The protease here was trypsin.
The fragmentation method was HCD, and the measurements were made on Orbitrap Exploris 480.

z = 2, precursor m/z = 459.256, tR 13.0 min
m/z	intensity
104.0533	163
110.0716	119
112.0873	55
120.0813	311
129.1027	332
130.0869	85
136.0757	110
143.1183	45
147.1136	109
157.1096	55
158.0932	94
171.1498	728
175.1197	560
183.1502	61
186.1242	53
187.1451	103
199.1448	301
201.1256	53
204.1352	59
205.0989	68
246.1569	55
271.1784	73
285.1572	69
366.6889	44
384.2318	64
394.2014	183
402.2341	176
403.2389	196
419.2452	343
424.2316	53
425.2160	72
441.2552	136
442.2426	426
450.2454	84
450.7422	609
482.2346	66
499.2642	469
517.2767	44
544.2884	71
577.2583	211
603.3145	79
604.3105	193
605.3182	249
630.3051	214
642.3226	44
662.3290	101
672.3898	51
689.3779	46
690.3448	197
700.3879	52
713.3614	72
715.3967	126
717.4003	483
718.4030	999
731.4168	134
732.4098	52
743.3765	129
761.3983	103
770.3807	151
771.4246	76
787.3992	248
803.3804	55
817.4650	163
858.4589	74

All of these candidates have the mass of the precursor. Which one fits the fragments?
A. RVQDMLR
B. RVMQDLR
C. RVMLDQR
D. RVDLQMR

A = RVQDMLR. Matching b and y ions: 7 for A, 5 for B, 4 for C and 4 for D.

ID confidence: very strong
Identified fragments:
- immonium M, 104.0533
- immonium R-NH3, 112.0873
- y1-H2O, 157.1096
- y1-NH3, 158.0932
- y1, 175.1197
- y2-NH3, 271.1784
- b3, 384.2318
- y3, 419.2452
- parent-H2O++, 450.2454
- parent-NH3++, 450.7422
- b4-NH3, 482.2346
- b4, 499.2642
- b5, 630.3051
- y5, 662.3290
- y6, 761.3983